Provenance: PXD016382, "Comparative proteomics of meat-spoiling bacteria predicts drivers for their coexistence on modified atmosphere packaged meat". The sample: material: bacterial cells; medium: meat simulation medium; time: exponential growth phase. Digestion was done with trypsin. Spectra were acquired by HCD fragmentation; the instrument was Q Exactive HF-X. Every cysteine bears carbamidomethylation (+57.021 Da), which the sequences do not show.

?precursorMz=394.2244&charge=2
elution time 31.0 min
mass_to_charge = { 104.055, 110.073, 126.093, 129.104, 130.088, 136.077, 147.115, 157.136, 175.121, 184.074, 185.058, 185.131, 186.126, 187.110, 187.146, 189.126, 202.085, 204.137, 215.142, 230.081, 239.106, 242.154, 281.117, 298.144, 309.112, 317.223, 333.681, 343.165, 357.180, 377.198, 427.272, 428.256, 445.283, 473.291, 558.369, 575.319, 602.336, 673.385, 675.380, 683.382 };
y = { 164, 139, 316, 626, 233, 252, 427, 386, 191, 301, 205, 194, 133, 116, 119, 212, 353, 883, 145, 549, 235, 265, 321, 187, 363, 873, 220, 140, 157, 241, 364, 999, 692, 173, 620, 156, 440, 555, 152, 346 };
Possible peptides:
1) NDIQLGK: confident
Modified residues: none | Formula: C33H58N10O12 | Precursor error: +13.5 ppm | Order not fixed by the main ion series: N1-D2
Peak identities: 428.256 [y4-NH3] | 204.137 [y2] | 317.223 [y3] | 445.283 [y4] | 129.104 [y1-H2O] | 558.369 [y5] | 230.081 [b2] | 147.115 [y1] | 427.272 [y4-H2O] | 202.085 [a2] | 242.154 [internal-IQ] | 130.088 [y1-NH3] | 357.180 [internal-DIQ] | 343.165 [b3] | 186.126 [y2-H2O] | 187.110 [y2-NH3]